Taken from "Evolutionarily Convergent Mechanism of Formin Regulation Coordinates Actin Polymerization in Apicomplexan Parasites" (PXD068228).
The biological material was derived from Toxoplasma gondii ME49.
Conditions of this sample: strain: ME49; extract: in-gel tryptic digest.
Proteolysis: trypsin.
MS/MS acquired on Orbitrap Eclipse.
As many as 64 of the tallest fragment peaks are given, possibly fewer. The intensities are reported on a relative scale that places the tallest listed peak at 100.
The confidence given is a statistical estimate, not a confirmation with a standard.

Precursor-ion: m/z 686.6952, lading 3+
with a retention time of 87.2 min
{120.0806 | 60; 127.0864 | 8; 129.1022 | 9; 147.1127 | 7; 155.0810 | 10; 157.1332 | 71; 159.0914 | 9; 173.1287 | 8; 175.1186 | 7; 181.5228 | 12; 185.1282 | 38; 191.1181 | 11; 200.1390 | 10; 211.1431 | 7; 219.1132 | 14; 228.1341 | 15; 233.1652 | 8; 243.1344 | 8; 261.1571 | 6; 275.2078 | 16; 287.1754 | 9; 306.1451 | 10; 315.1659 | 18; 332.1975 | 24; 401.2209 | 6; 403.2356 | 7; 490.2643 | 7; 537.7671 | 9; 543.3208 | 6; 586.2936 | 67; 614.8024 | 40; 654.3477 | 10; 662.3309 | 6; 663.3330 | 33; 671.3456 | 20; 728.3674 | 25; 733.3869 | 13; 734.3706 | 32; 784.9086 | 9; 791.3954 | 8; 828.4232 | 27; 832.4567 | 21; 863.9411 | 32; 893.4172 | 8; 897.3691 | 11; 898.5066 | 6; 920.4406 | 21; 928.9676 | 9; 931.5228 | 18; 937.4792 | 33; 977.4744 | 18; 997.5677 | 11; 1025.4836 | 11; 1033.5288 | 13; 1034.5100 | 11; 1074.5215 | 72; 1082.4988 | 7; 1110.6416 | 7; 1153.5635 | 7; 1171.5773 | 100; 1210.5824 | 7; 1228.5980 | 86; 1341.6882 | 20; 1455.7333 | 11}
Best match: ALFASLNLGPPGWAGSEDKK
ID confidence: confident
Molecular formula: C94H144N24O28 | Calculated monoisotopic mass: 2057.0582 Da | Mass error: +2.7 ppm | Matched intensity: 82% | Bond coverage: 15 of 19 | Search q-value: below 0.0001 | Source protein: Microtubule-binding protein (TGME49_249990, A0A125YQ73) | Protein's organism: Toxoplasma gondii | Measured neutral mass: 2057.064 Da
Labelled peaks: y1 = 147.1127, y2 = 275.2078, y6 = 663.3330, y7 = 734.3706, y8 = 920.4406, y9 = 977.4744, y10 = 1074.5215, y10 2+ = 537.7671, y11 = 1171.5773, y11 2+ = 586.2936, y12 = 1228.5980, y12 2+ = 614.8024, y13 = 1341.6882, y13 2+ = 671.3456, y14 = 1455.7333, y14 2+ = 728.3674, y15 2+ = 784.9086, y16 2+ = 828.4232, y17 2+ = 863.9411, y18 2+ = 937.4792, b2 = 185.1282, b3 = 332.1975, b4 = 403.2356, b5 = 490.2643, y1-H2O = 129.1022, y11-H2O = 1153.5635, y12-H2O = 1210.5824, y13-H2O 2+ = 662.3309, y18-NH3 2+ = 928.9676, a2 = 157.1332, int(GP-CO) = 127.0864, int(GP) = 155.0810, int(FA-CO) = 191.1181, int(LN-CO) = 200.1390, int(FA) = 219.1132, int(LN) = 228.1341, int(FAS) = 306.1451, int(SLN) = 315.1659, Imm-F = 120.0806, Imm-W = 159.0914